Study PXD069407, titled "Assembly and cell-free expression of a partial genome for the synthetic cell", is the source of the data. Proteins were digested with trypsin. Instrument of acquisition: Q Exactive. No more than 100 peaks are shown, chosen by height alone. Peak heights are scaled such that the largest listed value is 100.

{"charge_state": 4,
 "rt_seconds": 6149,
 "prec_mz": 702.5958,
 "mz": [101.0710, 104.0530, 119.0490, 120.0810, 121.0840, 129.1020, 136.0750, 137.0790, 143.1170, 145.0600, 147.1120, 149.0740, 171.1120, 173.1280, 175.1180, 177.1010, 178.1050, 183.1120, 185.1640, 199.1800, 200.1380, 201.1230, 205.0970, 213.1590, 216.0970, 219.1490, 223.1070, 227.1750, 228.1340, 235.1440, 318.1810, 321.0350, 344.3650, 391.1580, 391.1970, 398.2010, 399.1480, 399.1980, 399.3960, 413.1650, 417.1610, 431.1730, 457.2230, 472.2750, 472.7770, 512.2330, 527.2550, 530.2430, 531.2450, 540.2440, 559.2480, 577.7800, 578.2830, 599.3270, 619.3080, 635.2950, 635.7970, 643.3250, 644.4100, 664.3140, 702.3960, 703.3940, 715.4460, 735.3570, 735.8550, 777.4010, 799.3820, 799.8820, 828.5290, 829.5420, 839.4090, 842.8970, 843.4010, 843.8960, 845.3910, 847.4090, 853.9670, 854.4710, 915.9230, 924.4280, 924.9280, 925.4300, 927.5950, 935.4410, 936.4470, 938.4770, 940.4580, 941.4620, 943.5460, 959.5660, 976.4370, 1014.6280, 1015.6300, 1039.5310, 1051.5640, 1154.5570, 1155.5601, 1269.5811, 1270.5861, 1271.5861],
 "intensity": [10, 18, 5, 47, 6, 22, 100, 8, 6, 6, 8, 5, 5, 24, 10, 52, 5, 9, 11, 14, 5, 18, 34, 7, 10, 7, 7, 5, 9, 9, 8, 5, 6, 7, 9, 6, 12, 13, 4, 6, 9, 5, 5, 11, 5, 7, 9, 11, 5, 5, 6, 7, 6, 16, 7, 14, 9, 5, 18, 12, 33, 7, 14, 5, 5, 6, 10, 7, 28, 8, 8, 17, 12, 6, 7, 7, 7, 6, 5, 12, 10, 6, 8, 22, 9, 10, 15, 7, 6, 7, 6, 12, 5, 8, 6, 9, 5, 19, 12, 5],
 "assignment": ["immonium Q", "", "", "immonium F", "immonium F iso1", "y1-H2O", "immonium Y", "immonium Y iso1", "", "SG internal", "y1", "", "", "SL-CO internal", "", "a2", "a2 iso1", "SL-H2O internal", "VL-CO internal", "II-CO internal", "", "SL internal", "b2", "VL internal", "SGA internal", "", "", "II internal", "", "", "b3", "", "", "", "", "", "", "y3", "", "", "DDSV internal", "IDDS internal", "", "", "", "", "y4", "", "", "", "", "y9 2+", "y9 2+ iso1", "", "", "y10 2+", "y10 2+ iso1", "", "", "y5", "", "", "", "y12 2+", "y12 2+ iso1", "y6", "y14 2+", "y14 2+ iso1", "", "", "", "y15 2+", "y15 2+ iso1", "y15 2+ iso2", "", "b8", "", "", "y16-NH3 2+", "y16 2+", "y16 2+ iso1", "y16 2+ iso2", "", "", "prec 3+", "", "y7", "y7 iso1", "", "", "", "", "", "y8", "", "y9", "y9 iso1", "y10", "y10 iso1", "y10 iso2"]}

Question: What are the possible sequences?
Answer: GFIIDDSVLYSGASLN[Deamidated]DVYLHQHDK 0.99

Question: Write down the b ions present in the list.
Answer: b2, b3 and b8.